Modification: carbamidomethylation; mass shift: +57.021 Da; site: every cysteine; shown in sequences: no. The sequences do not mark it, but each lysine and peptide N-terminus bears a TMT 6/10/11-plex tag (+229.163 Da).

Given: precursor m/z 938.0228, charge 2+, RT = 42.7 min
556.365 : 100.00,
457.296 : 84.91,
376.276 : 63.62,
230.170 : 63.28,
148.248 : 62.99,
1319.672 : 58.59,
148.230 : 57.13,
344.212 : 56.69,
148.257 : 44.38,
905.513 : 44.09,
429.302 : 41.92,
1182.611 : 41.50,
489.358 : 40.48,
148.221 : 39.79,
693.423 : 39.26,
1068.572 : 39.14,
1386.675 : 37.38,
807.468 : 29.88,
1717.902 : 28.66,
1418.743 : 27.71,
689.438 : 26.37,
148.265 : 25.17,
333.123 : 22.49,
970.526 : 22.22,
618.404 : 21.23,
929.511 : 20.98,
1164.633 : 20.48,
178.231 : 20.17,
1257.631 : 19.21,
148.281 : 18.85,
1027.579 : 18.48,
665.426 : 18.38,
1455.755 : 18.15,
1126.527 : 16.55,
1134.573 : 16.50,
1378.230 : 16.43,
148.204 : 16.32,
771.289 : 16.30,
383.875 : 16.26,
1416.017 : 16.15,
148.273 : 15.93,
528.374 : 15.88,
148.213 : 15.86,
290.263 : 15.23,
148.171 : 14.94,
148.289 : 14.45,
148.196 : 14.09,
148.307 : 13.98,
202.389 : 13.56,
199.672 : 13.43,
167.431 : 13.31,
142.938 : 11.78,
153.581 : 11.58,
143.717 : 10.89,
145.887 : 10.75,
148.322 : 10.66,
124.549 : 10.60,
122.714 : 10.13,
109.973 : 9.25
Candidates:
#1 NIVHNYSEAEIK - confident, 99%
Formula: C78[13C]8H137N19[15N]2O25 | Precursor mass error: +0.4 ppm | Share of listed intensity explained: 56% | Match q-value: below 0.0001 | Neutral mass: 1874.031 Da | Order not fixed by the main ion series: S7-E8
Peak annotations:
b3: 556.365
b2: 457.296
y1: 376.276
cleaved tag: 230.170
y9: 1319.672
b1: 344.212
y6: 905.513
a2: 429.302
y8: 1182.611
y2: 489.358
b4: 693.423
y7: 1068.572
b10: 1386.675
b5: 807.468
y10: 1418.743
y4: 689.438
b6: 970.526
y3: 618.404
prec-NH3²⁺: 929.511
b9: 1257.631
a4: 665.426
a3: 528.374

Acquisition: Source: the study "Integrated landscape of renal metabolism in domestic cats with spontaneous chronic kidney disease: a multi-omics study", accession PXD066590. The sample is from Felis catus. Recorded for this sample: material: kidney cortex. The digesting enzyme was trypsin. These spectra were measured on Orbitrap Fusion Lumos.